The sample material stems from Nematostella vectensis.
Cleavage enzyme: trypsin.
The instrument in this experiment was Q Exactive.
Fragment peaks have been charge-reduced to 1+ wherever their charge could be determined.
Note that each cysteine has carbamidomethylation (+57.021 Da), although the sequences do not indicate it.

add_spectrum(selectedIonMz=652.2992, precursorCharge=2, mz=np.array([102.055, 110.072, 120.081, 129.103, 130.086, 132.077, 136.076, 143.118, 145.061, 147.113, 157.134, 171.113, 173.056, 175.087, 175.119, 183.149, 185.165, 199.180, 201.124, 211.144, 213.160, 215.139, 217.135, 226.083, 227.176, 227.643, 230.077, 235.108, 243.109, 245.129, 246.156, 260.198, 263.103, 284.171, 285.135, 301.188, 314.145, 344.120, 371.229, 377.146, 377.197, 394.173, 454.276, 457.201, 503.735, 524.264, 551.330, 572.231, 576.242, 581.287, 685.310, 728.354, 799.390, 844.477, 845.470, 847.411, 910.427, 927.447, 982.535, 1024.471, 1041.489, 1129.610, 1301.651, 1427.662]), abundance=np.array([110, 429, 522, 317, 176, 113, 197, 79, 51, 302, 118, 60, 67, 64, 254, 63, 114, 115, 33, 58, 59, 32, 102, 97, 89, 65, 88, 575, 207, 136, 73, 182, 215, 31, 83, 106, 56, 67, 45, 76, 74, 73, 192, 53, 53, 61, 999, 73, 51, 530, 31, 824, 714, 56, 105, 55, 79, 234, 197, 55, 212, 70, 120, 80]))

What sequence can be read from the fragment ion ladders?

The precursor has m/z 652.2992 and charge 2+, which gives a neutral mass of 1302.584 Da.

y ions in order from the C-terminus, measured from water plus a proton (19.018):
y1 175.119: +156.101 = R
y2 246.156: +71.037 = A
y3 377.197: +131.041 = M
y4 524.264: +147.067 = F
y5 581.287: +57.023 = G
y6 728.354: +147.067 = F
y7 799.390: +71.036 = A
y8 927.447: +128.057 = Q
y9 1041.489: +114.042 = N
Interval from the last y ion to the full peptide (MH+): 262.10 = a gap consistent with D + F

b series, N-terminal residue first, counted from a proton (1.007):
b2 263.103: +262.096 = a gap consistent with D + F, or M + M
b3 377.146: +114.043 = N
b5 576.242: +199.096 = a gap consistent with A + Q

Partial sequence: [gap 262.096]NQAFGFMAR.

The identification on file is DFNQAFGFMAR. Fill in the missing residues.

262.096 = DF (calculated 262.095)
Its calculated mass is 1302.582 Da, and the precursor gives 1302.584.

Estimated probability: 0.99
Fragment matches: immonium F (120.081), y1+ (175.119), a2+ (235.108), int(NQ) (243.109), y2+ (246.156), b2+ (263.103), int(NQA) (314.145), b3+ (377.146), y3+ (377.197), y4+ (524.264), b5+ (576.242), y5+ (581.287), y6+ (728.354), y7+ (799.390), y8-NH3+ (910.427), y8+ (927.447), y9-NH3+ (1024.471), y9+ (1041.489)